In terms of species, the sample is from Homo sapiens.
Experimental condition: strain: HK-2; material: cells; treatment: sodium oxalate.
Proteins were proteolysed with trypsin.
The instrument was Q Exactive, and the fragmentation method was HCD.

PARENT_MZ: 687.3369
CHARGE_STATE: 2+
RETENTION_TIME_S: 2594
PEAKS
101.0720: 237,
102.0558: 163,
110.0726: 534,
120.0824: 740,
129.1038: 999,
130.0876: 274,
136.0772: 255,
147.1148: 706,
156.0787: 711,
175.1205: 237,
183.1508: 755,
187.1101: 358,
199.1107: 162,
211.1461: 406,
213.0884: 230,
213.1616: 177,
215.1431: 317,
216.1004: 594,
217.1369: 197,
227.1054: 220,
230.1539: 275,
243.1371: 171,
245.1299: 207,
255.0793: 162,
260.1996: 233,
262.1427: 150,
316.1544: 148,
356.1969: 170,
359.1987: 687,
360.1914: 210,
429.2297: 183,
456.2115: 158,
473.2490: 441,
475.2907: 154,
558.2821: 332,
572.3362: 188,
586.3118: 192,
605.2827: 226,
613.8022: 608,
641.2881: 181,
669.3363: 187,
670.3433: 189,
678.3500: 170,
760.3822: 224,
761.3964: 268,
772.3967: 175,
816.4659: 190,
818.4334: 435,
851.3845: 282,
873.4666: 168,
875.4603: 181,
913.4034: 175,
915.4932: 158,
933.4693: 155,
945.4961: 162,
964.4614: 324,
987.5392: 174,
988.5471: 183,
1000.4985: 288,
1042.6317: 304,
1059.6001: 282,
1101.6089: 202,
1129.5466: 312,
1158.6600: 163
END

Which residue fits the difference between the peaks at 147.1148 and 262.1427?
A residue mass of 115.0269, that of aspartate (D), matches the observed gap of 115.0279.

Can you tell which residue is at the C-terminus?
Lysine, symbol K.

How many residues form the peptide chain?
Residue count: 11.

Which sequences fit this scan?
FPENNWINPDK [0.99]

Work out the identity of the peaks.
102.06 [immonium E], 120.08 [immonium F], 129.10 [y1-18], 130.09 [y1-17], 147.11 [y1], 217.14 [a2], 245.13 [b2], 262.14 [y2], 359.20 [y3], 456.21 [y4-17], 473.25 [y4], 605.28 [y10-17^2+], 613.80 [y10^2+], 772.40 [y6], 1000.50 [y8], 1129.55 [y9]

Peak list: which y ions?
y1, y2, y3, y4, y6, y8, y9 and y10.